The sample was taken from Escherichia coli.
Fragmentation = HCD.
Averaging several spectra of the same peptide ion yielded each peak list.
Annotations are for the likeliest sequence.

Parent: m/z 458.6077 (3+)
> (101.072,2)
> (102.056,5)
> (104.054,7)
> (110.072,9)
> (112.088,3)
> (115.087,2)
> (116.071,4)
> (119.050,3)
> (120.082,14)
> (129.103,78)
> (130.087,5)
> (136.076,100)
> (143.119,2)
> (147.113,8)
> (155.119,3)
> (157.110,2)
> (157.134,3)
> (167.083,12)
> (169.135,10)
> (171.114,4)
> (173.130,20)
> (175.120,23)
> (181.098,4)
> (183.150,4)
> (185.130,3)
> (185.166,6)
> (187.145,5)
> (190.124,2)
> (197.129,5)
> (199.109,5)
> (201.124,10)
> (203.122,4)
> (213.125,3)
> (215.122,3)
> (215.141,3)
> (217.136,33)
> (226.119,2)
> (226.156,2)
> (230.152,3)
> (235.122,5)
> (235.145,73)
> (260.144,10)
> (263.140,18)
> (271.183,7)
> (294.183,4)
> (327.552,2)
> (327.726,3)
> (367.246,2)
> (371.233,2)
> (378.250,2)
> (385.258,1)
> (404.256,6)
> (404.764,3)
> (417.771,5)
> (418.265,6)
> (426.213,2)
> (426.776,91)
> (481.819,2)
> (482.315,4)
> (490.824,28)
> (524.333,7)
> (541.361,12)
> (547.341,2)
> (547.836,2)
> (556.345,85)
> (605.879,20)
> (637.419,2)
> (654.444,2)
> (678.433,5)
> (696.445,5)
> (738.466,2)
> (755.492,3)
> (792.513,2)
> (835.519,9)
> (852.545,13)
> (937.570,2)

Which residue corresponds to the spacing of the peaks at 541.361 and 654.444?
The residue matching the gap of 113.083 is leucine or isoleucine (L/I), residue mass 113.084.

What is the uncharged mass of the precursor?
1372.801 Da; that is (m/z − 1.00728) times 3.

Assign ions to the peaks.
Imm-M = 104.054; Imm-R-17 = 112.088; Imm-Y = 136.076; y1-18 = 157.110; int(PT-28) = 171.114; y1 = 175.120; int(PT-18) = 181.098; int(TL-28) = 187.145; int(TL-18) = 197.129; int(PT) = 199.109; int(TL) = 215.141; int(KP) = 226.156; a2 = 235.145; int(MK) = 260.144; b2 = 263.140; y4^2+ = 271.183; y8^3+ = 327.552; y5^2+ = 327.726; int(PIR) = 367.246; y9^3+ = 371.233; y6^2+ = 378.250; y10^3+ = 404.256; y7-18^2+ = 417.771; y7-17^2+ = 418.265; y7^2+ = 426.776; y8-18^2+ = 481.819; y8-17^2+ = 482.315; y8^2+ = 490.824; y4-17 = 524.333; y4 = 541.361; y9-18^2+ = 547.341; y9-17^2+ = 547.836; y9^2+ = 556.345; y10^2+ = 605.879; y5-17 = 637.419; y5 = 654.444; int(PTLPIR) = 678.433; y6-17 = 738.466; y6 = 755.492; y7-17 = 835.519; y7 = 852.545

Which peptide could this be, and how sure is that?
YVMKPTLPIRR [99%]